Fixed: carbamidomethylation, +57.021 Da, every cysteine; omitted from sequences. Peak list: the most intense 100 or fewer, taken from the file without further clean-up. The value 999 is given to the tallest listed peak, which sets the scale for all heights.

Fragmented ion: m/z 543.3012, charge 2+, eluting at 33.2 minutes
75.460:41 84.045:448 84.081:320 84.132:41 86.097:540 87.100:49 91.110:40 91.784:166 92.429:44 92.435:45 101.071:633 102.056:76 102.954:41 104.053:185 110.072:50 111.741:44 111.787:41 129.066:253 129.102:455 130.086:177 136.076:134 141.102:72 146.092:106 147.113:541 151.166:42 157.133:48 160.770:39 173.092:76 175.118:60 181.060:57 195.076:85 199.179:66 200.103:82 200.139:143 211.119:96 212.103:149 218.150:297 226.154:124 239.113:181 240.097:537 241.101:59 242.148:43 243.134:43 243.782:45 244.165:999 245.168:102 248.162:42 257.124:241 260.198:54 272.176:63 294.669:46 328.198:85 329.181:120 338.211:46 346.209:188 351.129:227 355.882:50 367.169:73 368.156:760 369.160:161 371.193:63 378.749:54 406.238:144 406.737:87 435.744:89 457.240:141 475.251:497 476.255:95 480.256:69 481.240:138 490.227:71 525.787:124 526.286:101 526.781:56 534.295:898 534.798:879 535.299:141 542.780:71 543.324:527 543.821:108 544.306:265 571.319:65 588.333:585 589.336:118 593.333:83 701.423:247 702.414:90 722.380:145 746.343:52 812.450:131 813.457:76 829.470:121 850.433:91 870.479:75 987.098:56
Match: QQQLLEQAK
Match probability: 99%
PTMs: none | Monoisotopic mass: 1084.5877 Da | Error: +0.2 ppm | Share of listed intensity explained: 66% | From protein: Cyclic nucleotide-gated channel beta-1 (Cngb1, E1AZ71) | Residues: 1224-1232 | Precursor neutral mass: 1084.588 Da | Stretches of unproven order: none
Assigned peaks: 147.113: y1; 218.150: y2; 346.209: y3; 475.251: y4; 588.333: y5; 294.669: y5++; 701.423: y6; 829.470: y7; 257.124: b2; 129.102: y1-H2O; 130.086: y1-NH3; 200.139: y2-H2O; 328.198: y3-H2O; 329.181: y3-NH3; 457.240: y4-H2O; 812.450: y7-NH3; 406.238: y7-H2O++; 239.113: b2-H2O; 240.097: b2-NH3; 367.169: b3-H2O; 368.156: b3-NH3; 480.256: b4-H2O; 481.240: b4-NH3; 722.380: b6-H2O; 850.433: b7-H2O; 101.071: a1; 534.295: parent-H2O++; 200.103: int. QA; 242.148: int. QL; 243.134: int. LE; 371.193: int. LEQ; 84.045: imm E-H2O; 84.081: imm K-NH3; 86.097: imm L/I; 102.056: imm E; 87.100: imm L/I iso1; 241.101: b2-NH3 iso1; 369.160: b3-NH3 iso1; 406.737: y7-H2O++ iso1; 476.255: y4 iso1; 534.798: parent-H2O++ iso1; 535.299: parent-H2O++ iso2; 589.336: y5 iso1; 813.457: y7-NH3 iso1

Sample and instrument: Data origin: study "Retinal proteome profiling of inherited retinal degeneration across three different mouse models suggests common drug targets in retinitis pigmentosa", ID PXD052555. In terms of species, the sample is from Mus musculus. Retinal proteomes of inherited retinal degeneration mouse models were compared with age- and sex-matched wild-type mice to find shared disease pathways and possible drug targets in retinitis pigmentosa. This set holds the rd10 cohort reared in darkness to postnatal day 28, then moved to cyclic light and sampled at postnatal day 38, with 6 rd10 and 6 wild-type retinas analysed by data-dependent acquisition. Frozen retinas ground in liquid nitrogen, lysed in SDC buffer, reduced with TCEP, alkylated with chloroacetamide, digested with Lys-C and trypsin, desalted on C18; label-free DDA LC-MS/MS on Q Exactive, MaxQuant/MaxLFQ quantification. Sample conditions: material: retina; genotype: wild type; health: healthy; time: postnatal day 38; setting: dark rearing to postnatal day 28, then cyclic light rearing for 9 days; sex: male. The enzyme used for digestion was trypsin. Instrument used: Q Exactive. Fragmentation used: HCD.